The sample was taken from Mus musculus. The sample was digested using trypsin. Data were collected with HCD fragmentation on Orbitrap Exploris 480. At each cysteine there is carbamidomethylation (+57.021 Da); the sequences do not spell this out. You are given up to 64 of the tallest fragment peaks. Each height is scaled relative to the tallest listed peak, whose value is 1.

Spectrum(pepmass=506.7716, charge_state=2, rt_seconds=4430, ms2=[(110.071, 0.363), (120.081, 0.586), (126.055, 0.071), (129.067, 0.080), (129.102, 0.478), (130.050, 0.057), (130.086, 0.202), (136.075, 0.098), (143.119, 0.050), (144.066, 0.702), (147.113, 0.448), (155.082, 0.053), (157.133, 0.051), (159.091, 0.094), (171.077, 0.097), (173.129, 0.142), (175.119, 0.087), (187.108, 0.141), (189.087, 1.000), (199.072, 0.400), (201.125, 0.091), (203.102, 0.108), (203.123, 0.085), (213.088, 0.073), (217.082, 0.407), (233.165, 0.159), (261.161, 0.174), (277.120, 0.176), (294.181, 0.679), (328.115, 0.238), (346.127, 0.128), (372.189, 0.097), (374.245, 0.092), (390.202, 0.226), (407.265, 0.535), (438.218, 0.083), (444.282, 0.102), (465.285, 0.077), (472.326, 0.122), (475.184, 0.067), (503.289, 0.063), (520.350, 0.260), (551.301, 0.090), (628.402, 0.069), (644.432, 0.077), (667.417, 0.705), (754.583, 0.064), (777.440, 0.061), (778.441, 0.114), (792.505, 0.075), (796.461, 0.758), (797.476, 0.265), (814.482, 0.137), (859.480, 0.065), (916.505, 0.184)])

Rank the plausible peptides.
* DTEFILFK, probability 99%

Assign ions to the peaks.
120.081 = imm F, 129.102 = y1-H2O, 130.086 = y1-NH3, 147.113 = y1, 189.087 = a2, 199.072 = b2-H2O, 217.082 = b2, 233.165 = internal-FI-CO, 261.161 = internal-FI, 277.120 = internal-EF, 294.181 = y2, 328.115 = b3-H2O, 346.127 = b3, 372.189 = internal-EFI-H2O, 374.245 = internal-FIL, 390.202 = internal-EFI, 407.265 = y3, 475.184 = b4-H2O, 503.289 = internal-EFIL, 520.350 = y4, 667.417 = y5, 796.461 = y6

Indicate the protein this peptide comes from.
Conserved oligomeric Golgi complex subunit 3 (Cog3, Q8CI04), residues 768 to 775.

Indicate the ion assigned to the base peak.
Ion a2 is the peak at m/z 189.087: the first 2 residues (DT), charge 1+, minus CO.